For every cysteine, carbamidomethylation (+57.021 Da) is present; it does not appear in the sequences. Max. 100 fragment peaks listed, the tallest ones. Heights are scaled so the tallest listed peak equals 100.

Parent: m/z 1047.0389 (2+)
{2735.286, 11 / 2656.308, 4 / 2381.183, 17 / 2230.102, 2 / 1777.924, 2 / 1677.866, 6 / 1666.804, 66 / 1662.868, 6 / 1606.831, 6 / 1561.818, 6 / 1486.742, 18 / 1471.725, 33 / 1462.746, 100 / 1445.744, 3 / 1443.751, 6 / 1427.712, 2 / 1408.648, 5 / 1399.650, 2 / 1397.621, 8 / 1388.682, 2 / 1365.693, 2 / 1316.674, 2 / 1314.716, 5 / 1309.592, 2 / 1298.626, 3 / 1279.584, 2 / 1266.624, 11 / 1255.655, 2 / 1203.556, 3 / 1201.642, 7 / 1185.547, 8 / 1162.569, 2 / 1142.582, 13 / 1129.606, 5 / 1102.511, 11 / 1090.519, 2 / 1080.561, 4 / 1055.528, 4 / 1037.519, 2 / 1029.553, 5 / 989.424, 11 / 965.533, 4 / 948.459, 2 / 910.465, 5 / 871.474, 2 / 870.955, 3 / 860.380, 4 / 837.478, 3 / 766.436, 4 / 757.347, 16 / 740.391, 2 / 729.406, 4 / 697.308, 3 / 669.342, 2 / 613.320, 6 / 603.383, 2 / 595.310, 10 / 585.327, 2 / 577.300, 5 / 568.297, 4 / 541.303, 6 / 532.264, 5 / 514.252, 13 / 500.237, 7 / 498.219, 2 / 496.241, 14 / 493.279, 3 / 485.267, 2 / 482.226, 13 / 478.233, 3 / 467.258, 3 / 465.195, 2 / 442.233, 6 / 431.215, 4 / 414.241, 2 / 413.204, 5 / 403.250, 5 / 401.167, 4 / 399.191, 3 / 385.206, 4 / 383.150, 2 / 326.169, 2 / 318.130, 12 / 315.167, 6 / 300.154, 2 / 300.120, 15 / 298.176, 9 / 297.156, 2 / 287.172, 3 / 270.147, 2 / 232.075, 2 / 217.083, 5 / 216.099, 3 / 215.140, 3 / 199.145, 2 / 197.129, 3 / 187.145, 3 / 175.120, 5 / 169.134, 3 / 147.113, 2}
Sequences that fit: {"SETITVPVGEDQAYEITIK": "very high, 99%"}
Modified residues: none; Molecular formula: C92H149N21O34; Calculated mass: 2092.0576 Da; Precursor error: +2.7 ppm; Intensity explained: 33%; Bonds covered: 12 of 18; From protein: TQXA domain-containing protein (SRIMR7_26685, A0ABY3Z6I0); Position in protein: 361-379; Protein's organism: Streptomyces rimosus; Observed mass: 2092.063 Da; Order taken from the database: S1-E2, G9-E10, Y14-I18
Assignments: {"y1": 147.11, "b2": 217.08, "internal TVP": 298.18, "b3-H2O": 300.12, "b3": 318.13, "internal VGED": 401.17, "b4-H2O": 413.20, "b4": 431.22, "internal PVGED": 498.22, "b5-H2O": 514.25, "b5": 532.26, "b6-H2O": 613.32, "y6": 766.44, "y7": 837.48, "y8": 965.53, "y9": 1080.56, "y11": 1266.62, "y12": 1365.69, "y13": 1462.75, "y14": 1561.82, "y15": 1662.87}

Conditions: Taxon: Streptomyces rimosus subsp. rimosus. Multi-omics comparison of wild-type Streptomyces rimosus with a classical-mutagenesis oxytetracycline hyperproducer, and a derivative in which the oxytetracycline cluster was deleted, grown in mannitol minimal medium. Label-free proteomes were taken during the oxytetracycline production phase (24 h) in biological triplicates. The runs here are MaxQuant peak-list partitions that each contain spectra from all samples. Experimental condition: material: cells. The proteins were cleaved with trypsin. Instrument: Q Exactive HF. These are deconvoluted peaks, so an ion of higher charge, the precursor included, can appear at its 1+ m/z.